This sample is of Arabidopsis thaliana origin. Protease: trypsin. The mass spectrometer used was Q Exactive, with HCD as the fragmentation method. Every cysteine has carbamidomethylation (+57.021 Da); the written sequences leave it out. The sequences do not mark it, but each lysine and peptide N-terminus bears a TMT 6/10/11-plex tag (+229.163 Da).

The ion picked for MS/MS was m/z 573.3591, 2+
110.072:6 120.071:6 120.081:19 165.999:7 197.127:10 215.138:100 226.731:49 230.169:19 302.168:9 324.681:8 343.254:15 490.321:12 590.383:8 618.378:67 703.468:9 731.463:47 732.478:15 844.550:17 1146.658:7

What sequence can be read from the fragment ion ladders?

Precursor at m/z 573.3591 and 2+, hence neutral mass 1144.704 Da.

The b-ion series, read from the N-terminus, with a start of 1.007 (one proton):
b1 343.254: +342.247 = L/I with the terminal +229.16
b2 490.321: +147.067 = F
b3 618.378: +128.057 = Q
b4 731.463: +113.085 = L/I
b5 844.550: +113.087 = L/I
Subtract the last b ion from the whole peptide (MH+, less water): 283.15 = a gap that fits P + W (order open)

Combined: LFQLL<283.15>. These steps give only the mass of each gap. Mass does not tell L from I, so L stands for either.

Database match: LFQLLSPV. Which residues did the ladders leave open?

283.15 Da is SPV, whose residues add up to 283.153.
The whole peptide comes to 1144.706 Da, against 1144.704 measured.

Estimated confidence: very high
Peaks accounted for: {"y2": 215.138, "y3": 302.168, "b1": 343.254, "b2": 490.321, "b3": 618.378, "b4": 731.463, "b5": 844.550, "y2-H2O": 197.127, "a3": 590.383, "a4": 703.468, "imm(F)": 120.081, "whole tag": 230.169, "b4 isotope": 732.478}